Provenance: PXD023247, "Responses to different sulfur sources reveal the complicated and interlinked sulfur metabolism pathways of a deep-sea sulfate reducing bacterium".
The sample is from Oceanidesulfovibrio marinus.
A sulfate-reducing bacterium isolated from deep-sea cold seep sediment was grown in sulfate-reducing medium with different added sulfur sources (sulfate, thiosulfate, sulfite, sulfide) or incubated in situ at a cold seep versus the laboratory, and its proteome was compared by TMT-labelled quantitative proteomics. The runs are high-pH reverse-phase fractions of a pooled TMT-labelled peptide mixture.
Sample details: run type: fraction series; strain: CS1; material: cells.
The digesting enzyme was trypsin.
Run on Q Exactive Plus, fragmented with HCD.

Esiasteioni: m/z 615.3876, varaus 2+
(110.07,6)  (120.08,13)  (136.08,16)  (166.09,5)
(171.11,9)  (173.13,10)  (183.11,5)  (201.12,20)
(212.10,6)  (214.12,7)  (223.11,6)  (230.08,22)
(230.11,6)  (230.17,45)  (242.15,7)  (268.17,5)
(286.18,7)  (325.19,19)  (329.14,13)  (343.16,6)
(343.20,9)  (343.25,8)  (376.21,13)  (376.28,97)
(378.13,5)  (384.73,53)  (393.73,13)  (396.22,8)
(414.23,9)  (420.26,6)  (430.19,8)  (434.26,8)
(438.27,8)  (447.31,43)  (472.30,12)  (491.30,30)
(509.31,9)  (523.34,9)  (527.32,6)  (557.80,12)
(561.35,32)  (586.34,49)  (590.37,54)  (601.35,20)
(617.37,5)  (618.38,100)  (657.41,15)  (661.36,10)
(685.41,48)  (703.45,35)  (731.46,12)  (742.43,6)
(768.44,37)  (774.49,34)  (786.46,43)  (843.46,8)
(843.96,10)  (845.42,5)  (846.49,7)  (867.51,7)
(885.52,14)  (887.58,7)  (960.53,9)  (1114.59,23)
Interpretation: LGATLAIVDK(+229.16) (0.99)
Calculated mass: 1228.7594 Da | Share of listed intensity explained: 33% | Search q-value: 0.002 | Protein's organism: Oceanidesulfovibrio marinus | Neutral mass: 1228.761 Da | Order not shown by the fragments: L1-G2
Ions assigned: b2 (171.11), int(GAT-18) (212.10), int(GAT) (230.11), intact tag (230.17), b3 (242.15), int(ATL-18) (268.17), int(ATL) (286.18), b4-18 (325.19), b4 (343.20), y1 (376.28), b5-18 (438.27), y2 (491.30), b6-18 (509.31), b6 (527.32), y3 (590.37), y4 (703.45), y5 (774.49), y6 (887.58)